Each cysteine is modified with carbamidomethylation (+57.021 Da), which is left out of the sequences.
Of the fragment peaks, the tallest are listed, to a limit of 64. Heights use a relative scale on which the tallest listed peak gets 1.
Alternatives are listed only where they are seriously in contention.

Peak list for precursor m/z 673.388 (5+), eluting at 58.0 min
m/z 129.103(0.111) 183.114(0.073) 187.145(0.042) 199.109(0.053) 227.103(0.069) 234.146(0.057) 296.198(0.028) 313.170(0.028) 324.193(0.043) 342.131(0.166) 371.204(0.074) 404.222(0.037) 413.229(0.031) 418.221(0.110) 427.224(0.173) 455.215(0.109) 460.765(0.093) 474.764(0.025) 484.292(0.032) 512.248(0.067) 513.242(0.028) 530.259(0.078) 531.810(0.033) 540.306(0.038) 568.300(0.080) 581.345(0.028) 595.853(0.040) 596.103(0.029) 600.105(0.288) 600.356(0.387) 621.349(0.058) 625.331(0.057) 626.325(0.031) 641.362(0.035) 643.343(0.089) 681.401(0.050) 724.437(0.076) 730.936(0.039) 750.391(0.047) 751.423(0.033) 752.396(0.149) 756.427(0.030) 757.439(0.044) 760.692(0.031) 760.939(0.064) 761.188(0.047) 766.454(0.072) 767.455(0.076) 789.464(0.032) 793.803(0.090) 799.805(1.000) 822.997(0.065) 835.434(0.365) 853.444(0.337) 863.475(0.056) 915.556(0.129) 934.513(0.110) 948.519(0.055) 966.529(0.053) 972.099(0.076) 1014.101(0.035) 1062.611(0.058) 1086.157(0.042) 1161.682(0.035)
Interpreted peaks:
mz,ion
234.146,y2+
371.204,y3+
484.292,y4+
621.349,y5+
750.391,y6+
863.475,y7+
934.513,y8+
1062.611,y9+
531.810,y9++
1161.682,y10+
581.345,y10++
681.401,y12++
730.936,y13++
766.454,y14++
822.997,y15++
915.556,y17++
972.099,y18++
1086.157,y20++
724.437,y20+++
767.455,y21+++
799.805,y22+++
324.193,b3+
752.396,b7+
853.444,b8+
427.224,b8++
966.529,b9+
129.103,y1-H2O+
835.434,b8-H2O+
418.221,b8-H2O++
948.519,b9-H2O+
474.764,b9-H2O++
183.114,a2+
296.198,a3+
199.109,int(PE-CO)
227.103,int(PE)
342.131,int(PED)
455.215,int(IPED)
568.300,int(PEDIL)
First choice: [Gln->pyro-Glu]-QVIDKGQTIPEDILGKIAVSIVKALEHLHSK 99%
PTMs: cyclisation to pyroglutamate on the N-terminus
Molecular formula: C152H256N40O45
Backbone bonds with an ion: 21 of 30
Order taken from the database: Q1-I3, D4-Q7, D12-I13, G15-K16, S20-I21, S30-K31

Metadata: Sample organism: Homo sapiens. Proteins were cut into peptides with trypsin. The spectra were recorded with HCD fragmentation.